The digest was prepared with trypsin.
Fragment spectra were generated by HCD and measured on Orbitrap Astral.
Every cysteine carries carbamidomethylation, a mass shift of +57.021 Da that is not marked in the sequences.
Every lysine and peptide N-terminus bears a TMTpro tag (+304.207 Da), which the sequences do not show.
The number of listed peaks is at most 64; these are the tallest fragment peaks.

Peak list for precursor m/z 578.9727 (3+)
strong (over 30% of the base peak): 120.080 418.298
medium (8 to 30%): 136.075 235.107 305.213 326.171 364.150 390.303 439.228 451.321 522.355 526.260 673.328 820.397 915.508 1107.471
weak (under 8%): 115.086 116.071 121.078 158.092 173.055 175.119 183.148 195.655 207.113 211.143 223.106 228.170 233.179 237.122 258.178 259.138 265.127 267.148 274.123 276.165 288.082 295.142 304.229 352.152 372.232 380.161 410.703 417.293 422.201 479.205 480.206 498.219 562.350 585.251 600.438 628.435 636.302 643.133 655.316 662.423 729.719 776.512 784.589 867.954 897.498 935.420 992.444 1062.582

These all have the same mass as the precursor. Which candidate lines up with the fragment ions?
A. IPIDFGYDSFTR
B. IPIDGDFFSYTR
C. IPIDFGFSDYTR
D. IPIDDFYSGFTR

B, that is, IPIDGDFFSYTR.

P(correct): 0.99
Explained peaks: 418.298 -> b_1 | 120.080 -> imm. F | 526.260 -> y_4 | 673.328 -> y_5 | 390.303 -> a_1 | 915.508 -> b_6 | 326.171 -> int. PID | 820.397 -> y_6 | 235.107 -> int. FS | 1107.471 -> y_9 | 305.213 -> whole tag | 136.075 -> imm. Y | 439.228 -> y_3 | 183.148 -> int. PI-28 | 175.119 -> y_1 | 498.219 -> int. PIDGD | 992.444 -> y_8 | 628.435 -> b_3 | 276.165 -> y_2 | 259.138 -> y_2-17 | 207.113 -> int. FS-28 | 867.954 -> prec^2 | 288.082 -> int. DGD | 267.148 -> int. FF-28 | 173.055 -> int. DG | 655.316 -> y_5-18 | 211.143 -> int. PI | 295.142 -> int. FF | 935.420 -> y_7 | 158.092 -> y_1-17 | 600.438 -> a_3 | 422.201 -> y_3-17 | 410.703 -> y_6^2 | 1062.582 -> b_7 | 897.498 -> b_6-18 | 352.152 -> int. SYT